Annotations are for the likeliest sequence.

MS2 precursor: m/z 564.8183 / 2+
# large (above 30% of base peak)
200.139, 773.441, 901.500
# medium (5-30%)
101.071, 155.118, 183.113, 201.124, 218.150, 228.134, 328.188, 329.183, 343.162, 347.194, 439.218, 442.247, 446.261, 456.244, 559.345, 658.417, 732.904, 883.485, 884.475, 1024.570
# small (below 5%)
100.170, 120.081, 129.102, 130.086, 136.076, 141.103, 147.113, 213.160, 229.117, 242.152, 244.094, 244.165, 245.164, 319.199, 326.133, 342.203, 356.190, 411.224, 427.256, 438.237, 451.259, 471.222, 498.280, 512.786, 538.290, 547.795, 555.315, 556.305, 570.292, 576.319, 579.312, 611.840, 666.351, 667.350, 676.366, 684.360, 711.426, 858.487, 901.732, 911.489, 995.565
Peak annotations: y1 +K at 147.113; y2 +A at 218.150; y3 +E at 347.194; y4 +V at 446.261; y5 +I at 559.345; y6 +V at 658.417; y7 +D at 773.441; y8 +Q at 901.500; y8++ at 451.259; b2 +NI at 228.134; b3 +Q at 356.190; b4 +D at 471.222; b5 +V at 570.292; b8 +IVE at 911.489; y1-H2O at 129.102; y1-NH3 at 130.086; y2-NH3 at 201.124; y3-H2O at 329.183; y8-H2O at 883.485; y8-NH3 at 884.475; y8-H2O++ at 442.247; b6-NH3 at 666.351; a2 at 200.139; precursor-NH3++ at 556.305; int(VI) at 213.160; int(VE) at 229.117; int(IQ) at 242.152; int(QD) at 244.094; int(DVI) at 328.188; int(IVE) at 342.203; int(QDV) at 343.162; int(DVIV) at 427.256; int(IQDV) at 456.244; imm Q at 101.071
Possible identities:
#1 NIQDVIVEAK (confidence 99%)
Modifications: none | Elemental formula: C49H85N13O17 | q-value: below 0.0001 | Species: Cellulophaga lytica | Precursor neutral mass: 1127.622 Da

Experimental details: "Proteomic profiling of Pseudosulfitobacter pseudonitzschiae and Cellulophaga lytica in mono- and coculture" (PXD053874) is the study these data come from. Species listed for the study: Cellulophaga lytica and Pseudosulfitobacter pseudonitzschiae. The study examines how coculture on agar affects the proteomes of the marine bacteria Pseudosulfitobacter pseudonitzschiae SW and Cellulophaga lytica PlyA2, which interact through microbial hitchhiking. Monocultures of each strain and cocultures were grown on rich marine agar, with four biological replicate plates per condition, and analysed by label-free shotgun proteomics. Sample conditions: material: cells from agar colonies; medium: RMAR agar (1.2% agar). Protein digestion was performed with trypsin. The fragmentation method was HCD, and the measurements were made on Orbitrap Exploris 480.